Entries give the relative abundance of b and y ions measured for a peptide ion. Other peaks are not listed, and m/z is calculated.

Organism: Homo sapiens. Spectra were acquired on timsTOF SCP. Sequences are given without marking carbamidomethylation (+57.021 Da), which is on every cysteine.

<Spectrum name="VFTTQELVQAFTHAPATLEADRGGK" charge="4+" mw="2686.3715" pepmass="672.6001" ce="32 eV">
<MZ>247.144 348.192 417.257 423.227 473.751 557.796 577.298 593.315 603.321 661.844 706.341 712.368 732.363 785.902 819.425 821.421 845.448 885.450 934.984 946.495 991.526 1046.552 1056.048 1114.585 1120.077 1185.622 1423.729</MZ>
<intensity>0.419 0.227 0.306 0.581 0.563 0.546 0.589 0.550 0.288 0.297 0.349 0.528 0.432 0.668 0.454 1.000 0.266 0.450 0.816 0.179 0.367 0.179 0.594 0.218 0.210 0.240 0.218</intensity>
<ion>"b2" "b3" "y4" "y8^2+" "y9^2+" "y11^2+" "b5" "y12^2+" "y6" "y13^2+" "b6" "y14^2+" "y7" "y15^2+" "b7" "y16^2+" "y8" "y17^2+" "y18^2+" "y9" "y19^2+" "b9" "y20^2+" "y11" "y21^2+" "y12" "y14"</ion>
</Spectrum>

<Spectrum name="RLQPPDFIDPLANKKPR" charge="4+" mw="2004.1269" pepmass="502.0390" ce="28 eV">
<MZ>270.192 357.224 398.251 400.267 462.293 519.806 528.362 646.854 707.383 713.442 854.452 923.578</MZ>
<intensity>0.764 0.902 0.708 0.561 1.000 0.870 0.553 0.846 0.683 0.301 0.610 0.715</intensity>
<ion>"b2" "y6^2+" "b3" "y3" "y8^2+" "y9^2+" "y4" "b11^2+" "b6" "y6" "b7" "y8"</ion>
</Spectrum>

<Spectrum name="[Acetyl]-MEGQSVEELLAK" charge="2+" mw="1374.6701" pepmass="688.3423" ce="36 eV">
<MZ>303.101 331.234 360.122 444.318 488.181 573.361 575.213 674.281 702.403 801.472 803.324 888.504 1016.562 1073.584 1202.626</MZ>
<intensity>0.482 0.460 0.669 0.511 0.410 0.353 0.698 0.568 0.590 0.511 1.000 0.532 0.381 0.503 0.496</intensity>
<ion>"b2" "y3" "b3" "y4" "b4" "y5" "b5" "b6" "y6" "y7" "b7" "y8" "y9" "y10" "y11"</ion>
</Spectrum>

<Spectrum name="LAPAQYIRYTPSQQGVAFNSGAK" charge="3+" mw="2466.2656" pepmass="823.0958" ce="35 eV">
<MZ>282.181 362.203 476.246 481.277 589.322 597.299 623.315 645.826 694.352 850.442 855.932 887.468 978.500 1058.035 1093.553 1106.559</MZ>
<intensity>0.575 1.000 0.731 0.418 0.858 0.575 0.873 0.702 0.500 0.351 1.000 0.478 0.396 0.597 0.500 0.784</intensity>
<ion>"b3" "y4" "y5" "b5" "b10^2+" "y12^2+" "y6" "y13^2+" "y7" "y9" "y16^2+" "b16^2+" "y10" "y19^2+" "y20^2+" "y11"</ion>
</Spectrum>

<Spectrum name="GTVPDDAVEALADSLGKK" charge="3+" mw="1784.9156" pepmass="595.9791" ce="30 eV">
<MZ>275.208 332.229 359.708 416.250 445.313 470.225 516.290 532.345 565.824 601.343 647.372 658.856 716.370 718.409 764.896 814.430 831.493 902.531 1031.573 1130.642</MZ>
<intensity>0.209 0.902 0.419 0.141 0.231 0.406 0.380 0.252 0.577 0.111 0.329 0.321 0.427 0.184 1.000 0.496 0.692 0.175 0.461 0.547</intensity>
<ion>"y2" "y3" "y7^2+" "y8^2+" "y4" "b5" "y10^2+" "y5" "y11^2+" "y12^2+" "y6" "y13^2+" "y14^2+" "y7" "y15^2+" "y16^2+" "y8" "y9" "y10" "y11"</ion>
</Spectrum>

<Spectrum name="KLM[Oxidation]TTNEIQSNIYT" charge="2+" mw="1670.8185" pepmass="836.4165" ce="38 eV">
<MZ>283.129 490.269 510.256 591.317 597.288 705.360 725.346 834.403 838.430 947.487 1389.704</MZ>
<intensity>1.000 0.492 0.702 0.261 0.604 0.478 0.358 0.597 0.440 0.269 0.440</intensity>
<ion>"y2" "b4" "y4" "b5" "y5" "b6" "y6" "b7" "y7" "b8" "b12"</ion>
</Spectrum>